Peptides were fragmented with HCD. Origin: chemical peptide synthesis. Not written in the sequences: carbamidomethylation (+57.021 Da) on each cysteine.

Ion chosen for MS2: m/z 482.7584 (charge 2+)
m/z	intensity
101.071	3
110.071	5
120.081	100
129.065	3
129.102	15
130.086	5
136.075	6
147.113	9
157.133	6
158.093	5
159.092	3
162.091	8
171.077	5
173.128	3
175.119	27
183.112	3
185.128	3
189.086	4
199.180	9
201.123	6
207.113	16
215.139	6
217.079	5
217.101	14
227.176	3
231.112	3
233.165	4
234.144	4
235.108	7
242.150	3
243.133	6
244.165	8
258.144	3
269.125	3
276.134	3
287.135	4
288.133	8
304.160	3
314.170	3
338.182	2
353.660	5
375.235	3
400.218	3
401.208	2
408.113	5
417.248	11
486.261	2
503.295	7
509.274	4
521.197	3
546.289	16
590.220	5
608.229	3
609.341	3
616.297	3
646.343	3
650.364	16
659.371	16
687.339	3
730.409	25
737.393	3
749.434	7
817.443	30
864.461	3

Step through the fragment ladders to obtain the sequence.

Precursor: m/z 482.7584; charge: 2+; neutral mass: 963.502 Da.

y ions in order from the C-terminus, measured from water plus a proton (19.018):
y1 175.119: +156.101 = R
y2 304.160: +129.041 = E
y3 417.248: +113.088 = L/I
y4 546.289: +129.041 = E
y5 659.371: +113.082 = L/I
y6 730.409: +71.038 = A
y7 817.443: +87.034 = S
Subtracting the last y ion from MH+: 147.07 = F

Match: FSALELER, calculated mass 963.503 Da. Telling L from I takes more than these masses.

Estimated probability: 99%
Ion assignments:
y1 175.119
y2 304.160
y3 417.248
y4 546.289
y5 659.371
y6 730.409
y7 817.443
b2 235.108
y1-NH3 158.093
y2-NH3 287.135
y3-NH3 400.218
b2-H2O 217.101
b3-H2O 288.133
a2 207.113
int AL-CO 157.133
int AL 185.128
int LE-CO 215.139
int LE 243.133
int ALE 314.170
immonium F 120.081